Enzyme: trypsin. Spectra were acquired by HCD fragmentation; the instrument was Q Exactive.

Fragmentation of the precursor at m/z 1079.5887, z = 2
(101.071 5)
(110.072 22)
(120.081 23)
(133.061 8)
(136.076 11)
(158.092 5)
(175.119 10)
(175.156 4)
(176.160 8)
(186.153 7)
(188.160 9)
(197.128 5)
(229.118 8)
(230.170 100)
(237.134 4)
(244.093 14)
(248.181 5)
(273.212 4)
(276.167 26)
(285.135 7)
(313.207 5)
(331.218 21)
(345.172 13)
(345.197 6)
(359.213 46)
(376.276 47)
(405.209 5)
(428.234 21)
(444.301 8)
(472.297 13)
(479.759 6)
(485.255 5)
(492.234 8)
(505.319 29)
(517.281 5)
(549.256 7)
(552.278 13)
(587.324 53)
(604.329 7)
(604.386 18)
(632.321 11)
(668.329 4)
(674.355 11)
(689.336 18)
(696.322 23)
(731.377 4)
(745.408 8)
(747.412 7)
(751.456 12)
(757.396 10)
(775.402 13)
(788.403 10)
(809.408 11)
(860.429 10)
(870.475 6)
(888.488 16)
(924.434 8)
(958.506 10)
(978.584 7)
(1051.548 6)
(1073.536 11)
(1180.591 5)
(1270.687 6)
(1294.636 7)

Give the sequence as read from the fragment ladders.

In neutral form, the 2+ precursor at m/z 1079.5887 has a mass of 2157.163 Da.

y ladder (C-terminus first), start = water + proton (19.018):
y1 376.276: +357.258 = K(+229.16)
y2 505.319: +129.043 = E
y3 604.386: +99.067 = V
y4 751.456: +147.070 = F
y6 978.584: +227.128 = a gap that could be A + R, or L/I + N, or Q + V
y8 1270.687: +292.103 = a gap that could be E + Y
Gap between the last y ion and the whole peptide (MH+): 887.48 = a gap that this step does not resolve

b series, reading in from the N-terminus, initial value a proton (1.007):
b1 359.213: +358.206 = E with the terminal +229.16
b2 472.297: +113.084 = L/I
b3 587.324: +115.027 = D
b4 674.355: +87.031 = S
b5 775.402: +101.047 = T
b6 888.488: +113.086 = L/I
b7 1051.548: +163.060 = Y
b8 1180.591: +129.043 = E
b9 1294.636: +114.045 = N

From b 1294.636, y 751.456 and the neutral mass: 113.09 = L/I

The peptide assignment is [TMT6plex]-EIDSTLYENLFVEK[TMT6plex], for which the calculated mass is 2157.161 Da. The mass differences alone cannot distinguish L from I.

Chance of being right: 99%
Peaks accounted for: 230.17 is intact tag | 587.32 is b3 | 376.28 is y1 | 359.21 is b1 | 505.32 is y2 | 120.08 is imm. F | 331.22 is a1 | 604.39 is y3 | 888.49 is b6 | 244.09 is internal-EN | 775.40 is b5 | 472.30 is b2 | 751.46 is y4 | 674.36 is b4 | 136.08 is imm. Y | 757.40 is b5-H2O | 229.12 is internal-ID | 444.30 is a2 | 747.41 is a5 | 978.58 is y6 | 1294.64 is b9 | 870.48 is b6-H2O | 1051.55 is b7 | 1270.69 is y8 | 1180.59 is b8